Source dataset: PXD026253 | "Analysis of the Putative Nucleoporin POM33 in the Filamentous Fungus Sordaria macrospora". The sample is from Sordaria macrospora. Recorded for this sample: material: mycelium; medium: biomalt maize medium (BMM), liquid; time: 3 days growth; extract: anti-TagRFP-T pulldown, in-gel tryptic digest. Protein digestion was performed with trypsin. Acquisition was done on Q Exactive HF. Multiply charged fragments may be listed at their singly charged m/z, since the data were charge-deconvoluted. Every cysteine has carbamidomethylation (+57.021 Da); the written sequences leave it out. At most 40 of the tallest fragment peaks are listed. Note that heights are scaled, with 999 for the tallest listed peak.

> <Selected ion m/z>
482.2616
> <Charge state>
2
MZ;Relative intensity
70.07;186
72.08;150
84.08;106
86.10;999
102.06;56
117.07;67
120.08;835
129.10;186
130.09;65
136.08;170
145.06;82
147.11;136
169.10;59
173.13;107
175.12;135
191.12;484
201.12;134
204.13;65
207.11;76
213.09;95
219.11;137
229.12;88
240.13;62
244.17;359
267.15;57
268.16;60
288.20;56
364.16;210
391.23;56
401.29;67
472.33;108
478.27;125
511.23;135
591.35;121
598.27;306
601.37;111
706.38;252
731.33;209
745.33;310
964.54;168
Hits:
1. GSLDISFPK - confident
Formula: C44H70N10O14 | Monoisotopic mass: 962.5073 Da | Precursor mass error: +1.4 ppm | Matched intensity: 55% | Cleavages seen: 7 of 8 | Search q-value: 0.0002 | From protein: Uncharacterized protein (SMACR_07453, A0A8S8ZE78) | Location: 265-273
Peak annotations: L/I immonium (86.10), F immonium (120.08), y2 (244.17), y6 (706.38), P immonium (70.07), y1-H2O (129.10), y1 (147.11), internal SL (201.12), y4 (478.27), y5 (591.35), internal SL-CO (173.13), K-NH3 immonium (84.08), internal LD (229.12), b2 (145.06), a2 (117.07), y1-NH3 (130.09), b3-H2O (240.13), y3 (391.23)